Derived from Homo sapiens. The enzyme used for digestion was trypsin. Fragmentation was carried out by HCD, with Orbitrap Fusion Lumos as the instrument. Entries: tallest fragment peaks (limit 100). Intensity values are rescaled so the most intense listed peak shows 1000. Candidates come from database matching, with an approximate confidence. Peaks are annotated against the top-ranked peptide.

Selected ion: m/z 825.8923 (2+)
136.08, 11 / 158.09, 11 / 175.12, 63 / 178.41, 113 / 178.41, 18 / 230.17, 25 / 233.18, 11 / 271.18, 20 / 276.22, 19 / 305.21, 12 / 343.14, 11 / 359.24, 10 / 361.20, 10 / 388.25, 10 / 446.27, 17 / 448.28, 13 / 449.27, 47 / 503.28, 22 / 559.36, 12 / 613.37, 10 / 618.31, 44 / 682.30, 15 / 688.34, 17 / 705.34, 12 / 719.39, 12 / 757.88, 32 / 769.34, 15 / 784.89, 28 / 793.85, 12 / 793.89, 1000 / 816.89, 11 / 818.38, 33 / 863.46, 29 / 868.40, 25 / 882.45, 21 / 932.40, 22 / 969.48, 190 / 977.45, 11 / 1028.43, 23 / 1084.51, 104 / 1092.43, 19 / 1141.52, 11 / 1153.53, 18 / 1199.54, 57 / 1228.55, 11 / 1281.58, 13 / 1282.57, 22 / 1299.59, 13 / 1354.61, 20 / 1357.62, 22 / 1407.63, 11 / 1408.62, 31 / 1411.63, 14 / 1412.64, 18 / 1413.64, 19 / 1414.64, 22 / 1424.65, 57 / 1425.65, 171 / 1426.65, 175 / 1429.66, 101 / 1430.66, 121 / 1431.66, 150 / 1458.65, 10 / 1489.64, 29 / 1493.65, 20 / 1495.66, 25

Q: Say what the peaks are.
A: 136.08 = immonium Y, 158.09 = y1-NH3, 175.12 = y1, 271.18 = y2-NH3, 305.21 = intact tag, 359.24 = y3, 446.27 = y4, 503.28 = b2-CH4SO, 559.36 = y5, 618.31 = b3-CH4SO, 682.30 = b3, 705.34 = b4-CH4SO, 719.39 = y6, 769.34 = b4, 793.89 = prec-CH4SO(2+), 816.89 = prec-H2O(2+), 868.40 = b5-CH4SO, 882.45 = y7, 932.40 = b5, 969.48 = y8, 1028.43 = b6-CH4SO, 1084.51 = y9, 1092.43 = b6, 1141.52 = b7-CH4SO, 1199.54 = y10, 1228.55 = b8-CH4SO, 1299.59 = b9-CH4SO, 1458.65 = b10-H2O

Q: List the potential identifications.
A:
1. (+304.21)-M(+15.99)DDSYC(+57.02)LSALR: 99%